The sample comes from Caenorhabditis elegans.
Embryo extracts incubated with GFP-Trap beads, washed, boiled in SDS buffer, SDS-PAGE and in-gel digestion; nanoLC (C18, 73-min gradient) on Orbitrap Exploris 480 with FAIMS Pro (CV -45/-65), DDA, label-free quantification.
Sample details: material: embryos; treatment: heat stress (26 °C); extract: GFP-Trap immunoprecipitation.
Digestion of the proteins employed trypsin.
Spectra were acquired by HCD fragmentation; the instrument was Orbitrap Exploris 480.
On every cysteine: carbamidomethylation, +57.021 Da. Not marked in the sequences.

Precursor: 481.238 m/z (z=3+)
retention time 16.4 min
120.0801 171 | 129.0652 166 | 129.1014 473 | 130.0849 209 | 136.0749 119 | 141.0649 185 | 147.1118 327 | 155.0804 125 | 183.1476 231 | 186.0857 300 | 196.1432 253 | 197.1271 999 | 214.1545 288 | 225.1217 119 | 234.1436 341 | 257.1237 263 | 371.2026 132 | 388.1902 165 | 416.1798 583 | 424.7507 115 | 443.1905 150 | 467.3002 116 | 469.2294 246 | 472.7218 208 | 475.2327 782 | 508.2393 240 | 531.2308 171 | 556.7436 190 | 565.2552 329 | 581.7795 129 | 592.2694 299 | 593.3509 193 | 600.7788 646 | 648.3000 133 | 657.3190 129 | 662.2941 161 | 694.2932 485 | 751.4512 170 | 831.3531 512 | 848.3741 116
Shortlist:
- QLANALHYCHSK: near certain
PTMs: only the fixed ones
Theoretical neutral mass: 1440.6932 Da
Share of listed intensity explained: 66%
Bond coverage: 11 of 11
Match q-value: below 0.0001
Protein: Aurora kinase (air-1, G5EDL3)
Taxon: Caenorhabditis elegans
Order taken from the database: none
Fragment annotation: y1 (147.1118) | y2 (234.1436) | y3 (371.2026) | y4 (531.2308) | y5 (694.2932) | y6 (831.3531) | y6 2+ (416.1798) | y7 2+ (472.7218) | y8 2+ (508.2393) | y9 2+ (565.2552) | y10 2+ (600.7788) | y11 2+ (657.3190) | b11 2+ (648.3000) | y1-H2O (129.1014) | y1-NH3 (130.0849) | y9-NH3 2+ (556.7436) | y10-NH3 2+ (592.2694) | b2-NH3 (225.1217) | a2 (214.1545) | precursor-H2O 3+ (475.2327) | int AN (186.0857) | int ANA (257.1237) | imm Y (136.0749)